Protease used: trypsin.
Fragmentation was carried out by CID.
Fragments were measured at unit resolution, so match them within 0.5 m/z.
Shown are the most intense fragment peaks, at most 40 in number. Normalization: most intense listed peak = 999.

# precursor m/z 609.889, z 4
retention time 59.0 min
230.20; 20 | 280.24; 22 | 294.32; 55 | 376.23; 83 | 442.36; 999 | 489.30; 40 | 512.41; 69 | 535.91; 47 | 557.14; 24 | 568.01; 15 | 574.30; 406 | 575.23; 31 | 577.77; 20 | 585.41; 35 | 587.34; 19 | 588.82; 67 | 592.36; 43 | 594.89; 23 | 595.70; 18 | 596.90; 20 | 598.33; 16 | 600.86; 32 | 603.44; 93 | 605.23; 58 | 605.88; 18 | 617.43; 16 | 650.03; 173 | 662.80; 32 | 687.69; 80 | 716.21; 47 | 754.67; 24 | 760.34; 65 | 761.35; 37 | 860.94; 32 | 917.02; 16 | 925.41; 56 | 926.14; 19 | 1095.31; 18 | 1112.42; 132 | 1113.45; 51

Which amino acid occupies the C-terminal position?
K, that is, lysine.

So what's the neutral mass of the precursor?
Subtract 1.00728 from the m/z and multiply the result by 4: 2435.527 Da.

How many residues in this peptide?
14 residues in total.

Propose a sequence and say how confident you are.
(tmt)-K(tmt)PPAK(tmt)DPLADLNIK(tmt), probability 0.99

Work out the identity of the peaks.
y1 at 376.23, y2 at 489.30, y3 at 603.44, y8 at 1112.42, y8^2+ at 557.14, y13^2+ at 925.41, b1 at 587.34, b1^2+ at 294.32, b6^2+ at 662.80, b6^3+ at 442.36, b10^2+ at 860.94, b10^3+ at 574.30, b12^3+ at 650.03, b13^3+ at 687.69, y8 isotope at 1113.45

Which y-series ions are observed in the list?
y1, y2, y3, y8 and y13.

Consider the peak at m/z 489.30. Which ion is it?
m/z 489.30 is assigned as y2, that is, the last 2 residues (IK), charge 1+.

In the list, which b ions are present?
b1, b6, b10, b12 and b13.